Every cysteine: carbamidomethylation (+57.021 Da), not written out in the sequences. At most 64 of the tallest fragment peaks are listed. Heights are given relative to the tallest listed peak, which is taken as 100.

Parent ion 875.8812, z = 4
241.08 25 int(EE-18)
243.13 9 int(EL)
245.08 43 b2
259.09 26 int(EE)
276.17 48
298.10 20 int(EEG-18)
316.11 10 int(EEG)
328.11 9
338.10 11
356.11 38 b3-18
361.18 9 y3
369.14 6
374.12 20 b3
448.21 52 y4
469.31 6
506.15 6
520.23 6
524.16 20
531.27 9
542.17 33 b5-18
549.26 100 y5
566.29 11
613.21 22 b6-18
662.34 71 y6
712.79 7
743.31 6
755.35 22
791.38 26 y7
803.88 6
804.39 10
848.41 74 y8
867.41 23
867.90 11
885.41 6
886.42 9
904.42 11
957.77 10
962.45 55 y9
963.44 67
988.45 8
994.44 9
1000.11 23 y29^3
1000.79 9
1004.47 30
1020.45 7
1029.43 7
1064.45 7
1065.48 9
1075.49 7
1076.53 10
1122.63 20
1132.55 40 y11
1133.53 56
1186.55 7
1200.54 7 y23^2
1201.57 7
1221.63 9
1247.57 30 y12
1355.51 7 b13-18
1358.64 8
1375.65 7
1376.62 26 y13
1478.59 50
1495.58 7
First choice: EDEEGAFGEHGSQGTYSNTKEN(deam)GINGELTSADR (70%); alternatively EDEEGAFGEHGSQGTYSNTKENGIN(deam)GELTSADR (15%)
Positional isomers that this scan does not fully resolve.
Measured neutral mass: 3499.496 Da

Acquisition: Organisms in this study: Macaca mulatta and Rattus norvegicus. Sample conditions: material: dorsolateral prefrontal cortex; time: 25.3 years of age; age group: aged; extract: heat-stable fraction, total lysate (unenriched). Digestion protease: trypsin. Acquisition was done on Q Exactive.